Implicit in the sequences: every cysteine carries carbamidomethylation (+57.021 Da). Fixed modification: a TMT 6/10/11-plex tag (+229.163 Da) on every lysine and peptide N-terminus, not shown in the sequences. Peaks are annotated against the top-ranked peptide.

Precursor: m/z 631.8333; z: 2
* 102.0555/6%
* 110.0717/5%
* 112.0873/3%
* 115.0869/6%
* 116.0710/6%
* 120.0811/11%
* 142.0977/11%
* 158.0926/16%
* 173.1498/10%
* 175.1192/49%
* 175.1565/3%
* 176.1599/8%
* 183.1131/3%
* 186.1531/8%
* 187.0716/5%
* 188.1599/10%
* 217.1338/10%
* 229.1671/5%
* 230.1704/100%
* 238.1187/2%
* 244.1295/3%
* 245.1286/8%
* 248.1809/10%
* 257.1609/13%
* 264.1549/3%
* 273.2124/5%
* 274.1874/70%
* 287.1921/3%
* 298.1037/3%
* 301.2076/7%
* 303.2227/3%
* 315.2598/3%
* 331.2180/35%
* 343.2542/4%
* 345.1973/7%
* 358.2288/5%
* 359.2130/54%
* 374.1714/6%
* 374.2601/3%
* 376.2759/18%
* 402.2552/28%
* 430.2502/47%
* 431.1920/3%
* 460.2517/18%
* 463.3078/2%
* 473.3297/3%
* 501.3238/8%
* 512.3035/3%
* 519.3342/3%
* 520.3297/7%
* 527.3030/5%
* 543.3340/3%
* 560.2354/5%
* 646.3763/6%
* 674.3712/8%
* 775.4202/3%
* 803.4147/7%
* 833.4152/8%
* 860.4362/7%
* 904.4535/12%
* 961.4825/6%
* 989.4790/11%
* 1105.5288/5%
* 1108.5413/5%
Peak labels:
102.06: Imm-E
112.09: Imm-R-NH3
120.08: Imm-F
158.09: y1-NH3+
175.12: y1+
187.07: int. EG
217.13: int. PF-CO
230.17: intact tag
245.13: int. PF
257.16: y2-NH3+
274.19: y2+
331.22: a1+
359.21: b1+
374.17: int. PFE
402.26: a2+
430.25: b2+
431.19: int. PFEG
460.25: y4+
527.30: b3+
560.24: int. PFEGE
646.38: a4+
674.37: b4+
775.42: a5+
803.41: b5+
833.42: y7+
860.44: b6+
904.45: y8+
961.48: a7+
989.48: b7+
Assignment: EAPFEGEVR - 99%
Formula: C53[13C]4H88N13[15N]O18
Calculated monoisotopic mass: 1261.6506 Da
Precursor mass error: +1.2 ppm
Share of listed intensity explained: 74%
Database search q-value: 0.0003
Organism: Emiliania huxleyi

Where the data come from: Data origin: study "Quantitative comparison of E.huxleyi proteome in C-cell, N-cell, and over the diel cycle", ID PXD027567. Derived from Emiliania huxleyi. Protein digestion was performed with trypsin. Note that the data were acquired on Q Exactive HF with HCD fragmentation.